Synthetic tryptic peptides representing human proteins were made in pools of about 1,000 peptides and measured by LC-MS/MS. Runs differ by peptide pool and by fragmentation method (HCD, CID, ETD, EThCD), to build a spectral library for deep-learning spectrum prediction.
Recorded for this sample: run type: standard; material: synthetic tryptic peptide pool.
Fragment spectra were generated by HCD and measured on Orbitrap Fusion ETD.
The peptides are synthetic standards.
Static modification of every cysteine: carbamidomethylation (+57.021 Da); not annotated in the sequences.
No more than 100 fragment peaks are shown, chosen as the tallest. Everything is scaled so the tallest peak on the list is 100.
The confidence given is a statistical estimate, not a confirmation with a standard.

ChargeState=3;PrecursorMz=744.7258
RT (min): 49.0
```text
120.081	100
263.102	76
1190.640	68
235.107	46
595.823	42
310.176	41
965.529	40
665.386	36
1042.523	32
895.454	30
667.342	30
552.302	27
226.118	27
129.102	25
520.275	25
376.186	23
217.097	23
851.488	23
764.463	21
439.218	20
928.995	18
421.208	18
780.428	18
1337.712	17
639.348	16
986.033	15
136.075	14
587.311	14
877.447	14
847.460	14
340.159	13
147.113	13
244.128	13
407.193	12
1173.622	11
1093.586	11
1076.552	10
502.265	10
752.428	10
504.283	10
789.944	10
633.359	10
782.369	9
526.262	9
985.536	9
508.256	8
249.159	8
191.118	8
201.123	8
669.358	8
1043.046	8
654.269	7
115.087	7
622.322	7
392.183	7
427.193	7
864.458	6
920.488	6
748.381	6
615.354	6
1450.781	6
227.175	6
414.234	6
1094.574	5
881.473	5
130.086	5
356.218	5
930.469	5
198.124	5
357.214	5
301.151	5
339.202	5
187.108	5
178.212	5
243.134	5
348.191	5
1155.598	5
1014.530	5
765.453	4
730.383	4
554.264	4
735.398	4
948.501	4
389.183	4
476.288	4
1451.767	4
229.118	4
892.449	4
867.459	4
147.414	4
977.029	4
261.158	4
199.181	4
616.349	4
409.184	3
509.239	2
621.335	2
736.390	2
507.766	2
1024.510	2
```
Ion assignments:
y1 147.113
y2 310.176
y3 439.218
y4 552.302
y5 665.386
y7 851.488
y8 965.529
y9 1093.586
y10 1190.640
y10++ 595.823
y11 1337.712
y11++ 669.358
y12 1450.781
y13++ 789.944
y14++ 847.460
y15++ 928.995
y16++ 985.536
y17++ 1043.046
b2 263.102
b3 376.186
b6 782.369
b7 895.454
b8 1042.523
y1-H2O 129.102
y1-NH3 130.086
y3-H2O 421.208
y8-NH3 948.501
y9-NH3 1076.552
y10-NH3 1173.622
y10-NH3++ 587.311
y16-NH3++ 977.029
b7-H2O 877.447
b8-H2O 1024.510
a2 235.107
a3 348.191
a7 867.459
a8 1014.530
internal-SV 187.108
internal-PQ-CO 198.124
internal-II-CO 199.181
internal-DI-CO 201.123
internal-PQ 226.118
internal-II 227.175
internal-DI 229.118
internal-IE 243.134
internal-DK 244.128
internal-LF 261.158
internal-NSV 301.151
internal-PQN 340.159
internal-IIE 356.218
internal-DKL 357.214
internal-DIY 392.183
internal-YDK 407.193
internal-NSVI 414.234
internal-PQNS 427.193
internal-DKLF 504.283
internal-IYDK 520.275
internal-PQNSV 526.262
internal-PQNSVI 639.348
F immonium 120.081
Y immonium 136.075
y16++ 13C 986.033
y9 13C 1094.574
y12 13C 1451.767
Rank 1: FDIYDKLFPQNSVIIEYK
How sure: 99%
Calculated monoisotopic mass: 2231.1514 Da
Matched intensity: 80%
Cleavages seen: 16 of 17